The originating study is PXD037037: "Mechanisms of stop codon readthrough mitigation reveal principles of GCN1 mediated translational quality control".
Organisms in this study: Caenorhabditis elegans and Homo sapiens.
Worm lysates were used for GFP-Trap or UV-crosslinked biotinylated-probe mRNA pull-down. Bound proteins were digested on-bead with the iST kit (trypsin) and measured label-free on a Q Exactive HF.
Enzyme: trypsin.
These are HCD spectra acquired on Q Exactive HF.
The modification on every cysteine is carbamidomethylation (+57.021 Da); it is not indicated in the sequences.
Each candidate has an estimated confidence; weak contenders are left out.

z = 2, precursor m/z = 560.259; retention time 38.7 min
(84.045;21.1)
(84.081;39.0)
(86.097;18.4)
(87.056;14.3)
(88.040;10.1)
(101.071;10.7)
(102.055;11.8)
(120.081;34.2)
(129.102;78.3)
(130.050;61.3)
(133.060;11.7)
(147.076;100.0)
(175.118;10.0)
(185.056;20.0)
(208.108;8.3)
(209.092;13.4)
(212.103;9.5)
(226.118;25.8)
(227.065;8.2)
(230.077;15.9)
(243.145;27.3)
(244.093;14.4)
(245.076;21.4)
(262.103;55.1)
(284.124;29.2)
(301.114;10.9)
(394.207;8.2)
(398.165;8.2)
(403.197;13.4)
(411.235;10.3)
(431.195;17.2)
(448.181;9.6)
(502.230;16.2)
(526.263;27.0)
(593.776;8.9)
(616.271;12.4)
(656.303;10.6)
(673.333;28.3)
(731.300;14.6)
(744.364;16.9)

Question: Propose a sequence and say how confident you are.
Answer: KNPADFANDQ
Conf.: confident, 99%

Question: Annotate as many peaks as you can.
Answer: 84.05 = Imm-Q-NH3, 84.08 = Imm-K-NH3, 87.06 = Imm-N, 88.04 = Imm-D, 101.07 = Imm-Q, 120.08 = Imm-F, 130.05 = y1-NH3, 147.08 = y1, 212.10 = int(NP), 226.12 = b2-NH3, 230.08 = int(ND), 243.15 = b2, 244.09 = y2-H2O, 245.08 = y2-NH3, 262.10 = y2, 284.12 = int(PAD), 301.11 = int(AND), 394.21 = b4-NH3, 398.17 = int(NPAD), 411.24 = b4, 431.20 = int(PADF), 448.18 = int(DFAN), 502.23 = int(PADFA), 526.26 = b5, 616.27 = int(PADFAN), 656.30 = b6-NH3, 673.33 = b6, 744.36 = b7

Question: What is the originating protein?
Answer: Cytochrome b-c1 complex subunit 8 (CELE_F45H10.2, O45525, Caenorhabditis elegans), residues 81 to 90.

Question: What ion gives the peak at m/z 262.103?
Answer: The annotation at m/z 262.103 is y2, which stands for the last 2 residues (DQ), charge 1+.

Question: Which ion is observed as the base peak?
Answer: The ion y1 accounts for m/z 147.076: the last residue (Q), charge 1+.